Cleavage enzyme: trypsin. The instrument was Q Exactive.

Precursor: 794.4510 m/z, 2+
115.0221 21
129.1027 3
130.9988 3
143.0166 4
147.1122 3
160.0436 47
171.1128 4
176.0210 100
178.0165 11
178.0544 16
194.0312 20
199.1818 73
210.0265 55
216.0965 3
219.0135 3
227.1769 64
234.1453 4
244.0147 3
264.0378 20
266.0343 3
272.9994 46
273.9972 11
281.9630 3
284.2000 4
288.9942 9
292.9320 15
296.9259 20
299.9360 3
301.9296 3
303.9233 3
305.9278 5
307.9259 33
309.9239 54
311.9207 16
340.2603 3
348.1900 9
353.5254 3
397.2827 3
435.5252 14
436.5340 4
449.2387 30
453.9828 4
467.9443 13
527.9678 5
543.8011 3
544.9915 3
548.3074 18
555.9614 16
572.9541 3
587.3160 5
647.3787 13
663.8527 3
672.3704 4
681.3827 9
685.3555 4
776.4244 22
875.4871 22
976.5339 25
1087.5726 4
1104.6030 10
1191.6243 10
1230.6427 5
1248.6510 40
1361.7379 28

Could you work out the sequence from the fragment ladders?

In neutral form, the 2+ precursor at m/z 794.4510 has a mass of 1586.887 Da.

The y series goes from the C-terminus, and its starting value is water plus a proton (19.018):
y1 147.1122: +128.0944 = K
y2 234.1453: +87.0331 = S
y3 348.1900: +114.0447 = N
y4 449.2387: +101.0487 = T
y5 548.3074: +99.0687 = V
y6 647.3787: +99.0713 = V
y7 776.4244: +129.0457 = E
y8 875.4871: +99.0627 = V
y9 976.5339: +101.0468 = T
y10 1104.6030: +128.0691 = Q
y11 1191.6243: +87.0213 = S
y12 1248.6510: +57.0267 = G
y13 1361.7379: +113.0869 = L/I
Step from the final y ion to the whole peptide (MH+): 226.16 = a gap consistent with L/I + L/I

Stepping through the b ions from the N-terminus, beginning from a proton (1.007):
b2 227.1769: +226.1696 = a gap consistent with L/I + L/I
b3 340.2603: +113.0834 = L/I
b4 397.2827: +57.0224 = G

Together the steps give [226.1696 Da]LGSQTVEVVTNSK, with each open stretch written as its mass. I and L are not distinguished.

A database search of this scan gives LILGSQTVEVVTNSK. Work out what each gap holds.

226.1696: LI, 226.168 by calculation
Calculated mass 1586.888 Da; observed 1586.887 Da.

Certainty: 99%
Fragment annotation: y1-18 at 129.1027 | y1 at 147.1122 | a2 at 199.1818 | b2 at 227.1769 | y2 at 234.1453 | internal-ILG at 284.2000 | b3 at 340.2603 | y3 at 348.1900 | b4 at 397.2827 | y4 at 449.2387 | y10-18(2+) at 543.8011 | y5 at 548.3074 | y11-18(2+) at 587.3160 | y6 at 647.3787 | y13-18(2+) at 672.3704 | y13(2+) at 681.3827 | y7 at 776.4244 | y8 at 875.4871 | y9 at 976.5339 | y10-17 at 1087.5726 | y10 at 1104.6030 | y11 at 1191.6243 | y12-18 at 1230.6427 | y12 at 1248.6510 | y13 at 1361.7379